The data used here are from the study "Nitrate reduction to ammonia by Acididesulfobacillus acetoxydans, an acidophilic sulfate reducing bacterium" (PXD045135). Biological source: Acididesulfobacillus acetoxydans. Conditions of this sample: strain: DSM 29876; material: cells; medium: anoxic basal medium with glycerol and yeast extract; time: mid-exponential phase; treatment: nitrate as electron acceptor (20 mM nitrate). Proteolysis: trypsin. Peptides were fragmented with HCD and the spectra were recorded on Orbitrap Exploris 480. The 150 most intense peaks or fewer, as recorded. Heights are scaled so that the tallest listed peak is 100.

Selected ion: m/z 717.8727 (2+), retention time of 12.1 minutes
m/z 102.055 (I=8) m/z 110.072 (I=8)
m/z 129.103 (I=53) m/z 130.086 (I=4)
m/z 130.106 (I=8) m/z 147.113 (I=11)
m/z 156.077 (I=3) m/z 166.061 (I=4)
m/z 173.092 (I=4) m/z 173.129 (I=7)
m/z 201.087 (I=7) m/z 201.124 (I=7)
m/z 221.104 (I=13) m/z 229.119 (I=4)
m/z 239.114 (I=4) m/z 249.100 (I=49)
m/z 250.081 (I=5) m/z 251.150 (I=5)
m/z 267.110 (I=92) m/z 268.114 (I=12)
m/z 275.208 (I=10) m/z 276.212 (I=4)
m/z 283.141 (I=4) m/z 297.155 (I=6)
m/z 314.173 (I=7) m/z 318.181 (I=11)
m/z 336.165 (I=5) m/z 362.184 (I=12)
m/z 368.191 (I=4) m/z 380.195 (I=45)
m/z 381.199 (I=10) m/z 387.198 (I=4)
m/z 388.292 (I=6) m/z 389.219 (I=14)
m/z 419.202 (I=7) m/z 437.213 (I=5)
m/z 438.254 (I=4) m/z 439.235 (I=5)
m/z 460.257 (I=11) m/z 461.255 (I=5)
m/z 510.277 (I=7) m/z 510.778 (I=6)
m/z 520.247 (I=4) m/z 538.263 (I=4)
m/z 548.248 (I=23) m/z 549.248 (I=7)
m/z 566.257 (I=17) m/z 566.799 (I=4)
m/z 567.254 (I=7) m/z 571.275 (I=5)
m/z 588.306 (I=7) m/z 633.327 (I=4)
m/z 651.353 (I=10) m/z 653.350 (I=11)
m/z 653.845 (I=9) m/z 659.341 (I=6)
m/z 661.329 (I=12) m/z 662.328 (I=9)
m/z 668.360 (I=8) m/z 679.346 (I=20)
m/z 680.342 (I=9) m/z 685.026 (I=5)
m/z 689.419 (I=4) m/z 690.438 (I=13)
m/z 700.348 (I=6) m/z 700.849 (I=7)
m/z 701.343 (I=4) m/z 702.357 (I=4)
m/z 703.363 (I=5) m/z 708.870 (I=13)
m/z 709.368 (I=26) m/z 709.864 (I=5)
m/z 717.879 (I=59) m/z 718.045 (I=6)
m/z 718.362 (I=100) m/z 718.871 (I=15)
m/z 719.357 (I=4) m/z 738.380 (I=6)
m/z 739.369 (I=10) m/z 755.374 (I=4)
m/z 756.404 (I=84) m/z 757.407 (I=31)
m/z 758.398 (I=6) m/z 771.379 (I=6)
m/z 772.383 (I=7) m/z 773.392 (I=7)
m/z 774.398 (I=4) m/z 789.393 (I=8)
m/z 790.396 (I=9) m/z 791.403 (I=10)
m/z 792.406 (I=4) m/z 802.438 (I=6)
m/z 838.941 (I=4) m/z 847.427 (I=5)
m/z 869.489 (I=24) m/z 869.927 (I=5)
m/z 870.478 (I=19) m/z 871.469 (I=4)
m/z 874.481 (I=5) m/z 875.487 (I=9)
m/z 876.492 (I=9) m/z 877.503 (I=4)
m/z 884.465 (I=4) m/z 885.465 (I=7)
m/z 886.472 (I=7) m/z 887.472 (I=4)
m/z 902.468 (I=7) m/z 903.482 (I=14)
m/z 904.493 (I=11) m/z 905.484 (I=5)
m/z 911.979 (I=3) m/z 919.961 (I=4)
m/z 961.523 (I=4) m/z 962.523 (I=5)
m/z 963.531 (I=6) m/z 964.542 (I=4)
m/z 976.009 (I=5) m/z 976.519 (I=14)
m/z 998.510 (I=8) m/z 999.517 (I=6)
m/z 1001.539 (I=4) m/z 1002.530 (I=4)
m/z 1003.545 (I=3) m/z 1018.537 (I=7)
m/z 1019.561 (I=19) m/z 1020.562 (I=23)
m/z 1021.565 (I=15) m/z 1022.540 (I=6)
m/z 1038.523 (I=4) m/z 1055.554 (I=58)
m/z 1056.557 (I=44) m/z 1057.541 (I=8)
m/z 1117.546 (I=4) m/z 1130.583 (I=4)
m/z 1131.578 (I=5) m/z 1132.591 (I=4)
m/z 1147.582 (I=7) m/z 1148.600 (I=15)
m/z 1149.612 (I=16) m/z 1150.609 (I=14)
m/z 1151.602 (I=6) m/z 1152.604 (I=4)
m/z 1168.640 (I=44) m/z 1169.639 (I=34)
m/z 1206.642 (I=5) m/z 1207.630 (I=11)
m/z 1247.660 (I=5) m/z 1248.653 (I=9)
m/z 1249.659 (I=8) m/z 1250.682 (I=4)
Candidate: EHLGELPAQAAGNK (high)
PTMs: none | Elemental formula: C61H99N19O21 | Precursor error: +3.2 ppm | Cleavages seen: 12 of 13 | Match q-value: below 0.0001 | Protein: CoA-substrate-specific enzyme activase domain protein (DEACI_2070, A0A8S0WNM3) | Position in protein: 1403-1416 | Taxon: Acididesulfobacillus acetoxydans | Observed mass: 1433.731 Da
Fragment ions: y1 147.113 | y3 318.181 | y4 389.219 | y5 460.257 | y6 588.306 | y7 659.341 | y8 756.404 | y9 869.489 | y10 998.510 | y11 1055.554 | y12 1168.640 | y13++ 653.350 | b2 267.110 | b3 380.195 | b4 437.213 | b5 566.257 | b6 679.346 | b8 847.427 | y1-H2O 129.103 | y1-NH3 130.086 | y6-NH3 571.275 | y8-NH3 739.369 | y11-NH3 1038.523 | b2-H2O 249.100 | b3-H2O 362.184 | b4-H2O 419.202 | b5-H2O 548.248 | b6-H2O 661.329 | b7-H2O 758.398 | a1 102.055 | a2 239.114 | a5 538.263 | a6 651.353 | precursor-H2O++ 708.870 | precursor-NH3++ 709.368 | precursor++ 717.879 | int(HL) 251.150 | int(PAQ) 297.155 | int(PAQAA) 439.235 | imm(H) 110.072 | y1-H2O isotope 130.106 | b2 isotope 268.114 | b3 isotope 381.199 | b5-H2O isotope 549.248 | b6-H2O isotope 662.328 | precursor-NH3++ isotope 709.864 | y8 isotope 757.407 | y10 isotope 999.517 | y11 isotope 1056.557 | y12 isotope 1169.639